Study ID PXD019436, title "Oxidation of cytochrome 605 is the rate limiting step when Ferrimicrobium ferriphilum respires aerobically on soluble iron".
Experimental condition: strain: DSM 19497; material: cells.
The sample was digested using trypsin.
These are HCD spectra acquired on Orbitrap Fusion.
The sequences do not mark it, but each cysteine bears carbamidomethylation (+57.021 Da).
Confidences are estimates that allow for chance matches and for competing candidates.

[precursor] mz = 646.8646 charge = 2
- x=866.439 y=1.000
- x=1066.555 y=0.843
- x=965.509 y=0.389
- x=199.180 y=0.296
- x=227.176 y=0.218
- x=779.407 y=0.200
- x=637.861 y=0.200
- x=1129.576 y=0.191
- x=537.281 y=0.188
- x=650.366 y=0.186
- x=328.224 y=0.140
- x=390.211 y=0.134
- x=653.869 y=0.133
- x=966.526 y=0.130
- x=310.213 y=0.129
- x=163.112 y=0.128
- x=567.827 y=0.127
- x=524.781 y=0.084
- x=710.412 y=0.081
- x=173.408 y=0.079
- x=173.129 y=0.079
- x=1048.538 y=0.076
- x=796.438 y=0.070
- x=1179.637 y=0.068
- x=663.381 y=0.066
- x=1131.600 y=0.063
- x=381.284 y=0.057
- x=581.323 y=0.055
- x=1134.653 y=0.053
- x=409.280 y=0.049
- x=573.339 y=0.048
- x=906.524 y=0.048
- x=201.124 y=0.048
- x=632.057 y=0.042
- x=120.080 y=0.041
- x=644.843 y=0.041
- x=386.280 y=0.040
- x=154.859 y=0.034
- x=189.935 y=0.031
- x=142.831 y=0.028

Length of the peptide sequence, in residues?
It contains 12 residues.

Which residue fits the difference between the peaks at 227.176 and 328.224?
Subtraction gives 101.048, which matches the residue mass of threonine (T) (101.048).

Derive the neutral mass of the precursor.
1291.715 Da, obtained as 2 × (m/z − 1.00728).

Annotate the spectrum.
imm. F at 120.08; internal TV-CO at 173.13; a2+ at 199.18; internal TV at 201.12; b2+ at 227.18; b3-H2O+ at 310.21; b3+ at 328.22; y4+ at 390.21; b4-H2O+ at 409.28; y10-H2O++ at 524.78; y5+ at 537.28; y11-H2O++ at 581.32; prec-H2O++ at 637.86; y6+ at 650.37; y7+ at 779.41; y8+ at 866.44; y9+ at 965.51; y10-H2O+ at 1048.54; y10+ at 1066.56; y11+ at 1179.64

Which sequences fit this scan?
LLTVSELFGGTR [confident]

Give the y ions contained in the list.
y4, y5, y6, y7, y8, y9, y10 and y11.